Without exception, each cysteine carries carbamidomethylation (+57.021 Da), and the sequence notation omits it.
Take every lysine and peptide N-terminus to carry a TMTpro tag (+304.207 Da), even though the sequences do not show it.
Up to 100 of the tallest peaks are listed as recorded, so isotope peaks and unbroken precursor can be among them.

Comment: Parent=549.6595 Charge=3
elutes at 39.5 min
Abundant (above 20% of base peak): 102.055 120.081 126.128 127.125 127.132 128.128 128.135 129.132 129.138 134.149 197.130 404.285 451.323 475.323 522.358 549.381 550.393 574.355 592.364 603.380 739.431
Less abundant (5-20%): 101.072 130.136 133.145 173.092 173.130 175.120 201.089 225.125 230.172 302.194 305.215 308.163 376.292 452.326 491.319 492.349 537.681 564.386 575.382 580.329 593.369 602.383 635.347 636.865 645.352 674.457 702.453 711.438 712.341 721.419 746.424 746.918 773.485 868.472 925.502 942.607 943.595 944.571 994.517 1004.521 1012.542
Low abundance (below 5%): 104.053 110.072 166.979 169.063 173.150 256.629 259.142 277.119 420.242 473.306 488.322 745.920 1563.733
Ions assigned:
* 451.32 = y1
* 522.36 = y2
* 404.29 = b1
* 491.32 = b2
* 592.36 = b3
* 739.43 = b4
* 868.47 = b5
* 925.50 = b6
* 1012.54 = b7
* 473.31 = b2-H2O
* 574.36 = b3-H2O
* 721.42 = b4-H2O
* 994.52 = b7-H2O
* 376.29 = a1
* 711.44 = a4
* 277.12 = internal-FE
* 102.06 = imm. E
* 120.08 = imm. F
* 305.22 = whole tag
* 126.13 = reporter ion
* 127.13 = reporter ion
* 127.13 = reporter ion
* 128.13 = reporter ion
* 128.14 = reporter ion
* 129.13 = reporter ion
* 129.14 = reporter ion
* 130.14 = reporter ion
* 133.15 = reporter ion
* 134.15 = reporter ion
* 452.33 = y1 M+1
* 593.37 = b3 M+1
Best hit: VSTFEGSLAK, probability 99%
Mass error: +1.9 ppm | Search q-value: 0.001 | Source protein: Frmpd3 (Frmpd3, A0A3G0YW97) | Residues: 1574-1583 | Organism: Mus musculus | Measured neutral mass: 1645.957 Da

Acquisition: The sample comes from Mus musculus. The sample: material: medial prefrontal cortex. Digestion protease: trypsin. Tandem mass spectra were obtained on Orbitrap Fusion Lumos.